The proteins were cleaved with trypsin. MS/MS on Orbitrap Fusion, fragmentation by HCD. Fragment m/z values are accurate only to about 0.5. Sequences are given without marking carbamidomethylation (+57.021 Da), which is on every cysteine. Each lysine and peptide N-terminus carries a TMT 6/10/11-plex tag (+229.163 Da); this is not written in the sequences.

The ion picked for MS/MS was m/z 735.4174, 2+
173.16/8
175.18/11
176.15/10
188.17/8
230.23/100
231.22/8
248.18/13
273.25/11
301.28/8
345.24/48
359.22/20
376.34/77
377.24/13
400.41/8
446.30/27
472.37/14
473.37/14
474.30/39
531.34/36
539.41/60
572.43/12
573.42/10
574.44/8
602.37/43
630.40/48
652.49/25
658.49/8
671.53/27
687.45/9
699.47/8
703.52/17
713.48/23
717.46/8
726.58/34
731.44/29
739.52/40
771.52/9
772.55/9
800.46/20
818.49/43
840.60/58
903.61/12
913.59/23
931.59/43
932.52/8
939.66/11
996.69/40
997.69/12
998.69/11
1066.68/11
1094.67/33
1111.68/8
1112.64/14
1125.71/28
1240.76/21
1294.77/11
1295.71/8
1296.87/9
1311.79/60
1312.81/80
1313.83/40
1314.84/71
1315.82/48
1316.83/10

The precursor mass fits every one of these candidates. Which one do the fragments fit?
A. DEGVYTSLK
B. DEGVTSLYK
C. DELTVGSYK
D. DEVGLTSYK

B fits best. In terms of matched b and y ions, the counts are 10 for A, 16 for B, 8 for C and 11 for D.

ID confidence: very high
Interpreted peaks: b1 at 345.24, y1-NH3 at 359.22, y1 at 376.34, y1 13C at 377.24, a2 at 446.30, b2 at 474.30, b3 at 531.34, y2 at 539.41, b4 at 630.40, y3 at 652.49, b5-H2O at 713.48, prec-H2O 2+ at 726.58, b5 at 731.44, y4 at 739.52, b6-H2O at 800.46, b6 at 818.49, y5 at 840.60, b7-H2O at 913.59, b7 at 931.59, b7 13C at 932.52, y6 at 939.66, y7 at 996.69, y7 13C at 997.69, b8 at 1094.67, y8 at 1125.71